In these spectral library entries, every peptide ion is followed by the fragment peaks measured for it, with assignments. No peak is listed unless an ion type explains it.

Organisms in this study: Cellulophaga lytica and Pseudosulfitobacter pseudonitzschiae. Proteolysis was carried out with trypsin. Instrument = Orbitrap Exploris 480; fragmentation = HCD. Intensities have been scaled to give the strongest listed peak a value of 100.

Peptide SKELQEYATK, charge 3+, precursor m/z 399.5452
101.071	23	immonium Q
102.055	19	immonium E
116.070	4	y2-NH3^2
129.102	60	y1-H2O
130.086	19	y1-NH3
136.076	72	immonium Y
147.113	32	y1
173.093	9	b3^2
216.136	14	b2
230.151	4	y2-H2O
241.634	6	y4^2
248.160	28	y2
306.160	100	y5^2
319.196	30	y3
327.168	12	b3-H2O
345.178	15	b3
426.721	4	y7^2
458.261	10	b4
464.252	6	y4-H2O
482.262	25	y4
593.295	9	y5-H2O
594.288	4	y5-NH3
611.302	21	y5
722.337	7	y6-NH3
Confidence: 0.99

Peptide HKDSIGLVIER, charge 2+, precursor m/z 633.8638
110.071	55	immonium H
175.119	14	y1
244.130	1	int(KD)
248.151	11	b2-H2O
266.161	23	b2
304.161	1	y2
315.204	2	y5^2
363.178	5	b3-H2O
381.189	5	b3
400.218	1	y3-NH3
417.246	2	y3
450.210	2	b4-H2O
468.219	2	b4
516.320	3	y4
553.312	2	a5
556.328	1	y10-H2O^2
556.824	2	y10-NH3^2
563.289	3	b5-H2O
565.333	29	y10^2
581.305	4	b5
624.859	13	precursor-H2O^2
629.401	3	y5
638.323	1	b6
686.420	22	y6
751.417	2	b7
799.509	7	y7
850.486	3	b8
886.538	28	y8
963.571	1	b9
984.544	2	y9-NH3
1001.564	100	y9
1092.608	3	b10
1129.659	26	y10
Confidence: 0.99

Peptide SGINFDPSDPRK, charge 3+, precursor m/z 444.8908
117.066	9	a2
120.081	67	immonium F
129.102	30	y1-H2O
130.086	10	y1-NH3
145.061	11	b2
147.113	22	y1
200.637	6	y3^2
258.145	6	b3
282.110	3	int(DPS-H2O)
300.120	12	int(DPS)
341.184	8	y6-H2O^2
350.193	53	y6^2
372.186	5	b4
377.146	15	int(NFD)
400.267	100	y3
407.707	9	y7^2
481.239	7	y8^2
515.297	3	y4
529.748	7	y9-NH3^2
538.262	16	y9^2
602.324	10	y5
699.378	65	y6
814.404	19	y7
961.480	4	y8
Confidence: 0.99

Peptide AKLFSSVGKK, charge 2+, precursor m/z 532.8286
101.107	2	immonium K
120.081	8	immonium F
129.102	100	y1-H2O
130.086	9	y1-NH3
147.113	26	y1
183.112	3	b2-NH3
200.139	26	b2
275.207	2	y2
285.192	2	int(VGK)
294.181	12	y6-H2O^2
295.211	7	b3-H2O
296.195	3	b3-NH3
313.223	11	b3
332.229	9	y3
431.297	4	y4
460.291	3	b4
488.795	4	y9-NH3^2
497.312	14	y9^2
518.327	5	y5
523.817	4	precursor-H2O^2
605.363	19	y6
734.426	3	y7-H2O
752.432	49	y7
847.509	6	y8-H2O
848.484	3	y8-NH3
865.514	81	y8
918.542	2	b9
Confidence: 0.99